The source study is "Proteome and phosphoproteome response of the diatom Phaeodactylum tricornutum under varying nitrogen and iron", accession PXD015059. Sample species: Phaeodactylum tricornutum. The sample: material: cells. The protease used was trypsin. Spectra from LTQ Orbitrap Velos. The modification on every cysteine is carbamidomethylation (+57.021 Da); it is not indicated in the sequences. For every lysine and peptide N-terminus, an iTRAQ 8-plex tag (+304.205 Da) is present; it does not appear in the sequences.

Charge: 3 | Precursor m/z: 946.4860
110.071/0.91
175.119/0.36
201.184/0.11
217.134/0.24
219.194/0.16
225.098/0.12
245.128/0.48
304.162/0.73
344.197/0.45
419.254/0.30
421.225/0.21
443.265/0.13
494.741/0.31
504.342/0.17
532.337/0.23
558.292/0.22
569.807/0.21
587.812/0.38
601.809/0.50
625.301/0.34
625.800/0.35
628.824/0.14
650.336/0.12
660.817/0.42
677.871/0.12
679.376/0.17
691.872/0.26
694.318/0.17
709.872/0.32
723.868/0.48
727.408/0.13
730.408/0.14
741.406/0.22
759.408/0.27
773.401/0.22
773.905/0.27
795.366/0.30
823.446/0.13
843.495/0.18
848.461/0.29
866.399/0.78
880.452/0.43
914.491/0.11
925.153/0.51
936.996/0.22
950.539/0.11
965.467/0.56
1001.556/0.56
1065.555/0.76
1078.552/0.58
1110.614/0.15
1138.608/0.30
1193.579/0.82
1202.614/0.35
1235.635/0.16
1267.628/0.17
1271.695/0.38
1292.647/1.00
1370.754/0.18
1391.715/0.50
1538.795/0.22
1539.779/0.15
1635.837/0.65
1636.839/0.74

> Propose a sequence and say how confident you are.
#1 NIM(ox)ASLDHPFVVDLVATFQDER [very strong, 99%]

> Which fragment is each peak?
175.12 -> y1+; 304.16 -> y2+; 694.32 -> y5+; 795.37 -> y6+; 866.40 -> y7+; 965.47 -> y8+; 1078.55 -> y9+; 1193.58 -> y10+; 1292.65 -> y11+; 1391.72 -> y12+; 1538.80 -> y13+; 1635.84 -> y14+; 419.25 -> b1+; 532.34 -> b2+; 679.38 -> b3+; 1065.56 -> b7+; 1202.61 -> b8+; 601.81 -> b8++; 650.34 -> b9++; 723.87 -> b10++; 773.40 -> b11++; 880.45 -> b13++; 937.00 -> b14++; 1001.56 -> b7-CH4SO+; 1138.61 -> b8-CH4SO+; 504.34 -> a2+; 925.15 -> p-CH4SO+++; 217.13 -> internal PF-CO; 245.13 -> internal PF; 344.20 -> internal PFV; 443.27 -> internal PFVV; 558.29 -> internal PFVVD; 110.07 -> immonium H; 773.91 -> b11++ 13C; 1636.84 -> y14+ 13C

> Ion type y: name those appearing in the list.
y1, y2, y5, y6, y7, y8, y9, y10, y11, y12, y13 and y14.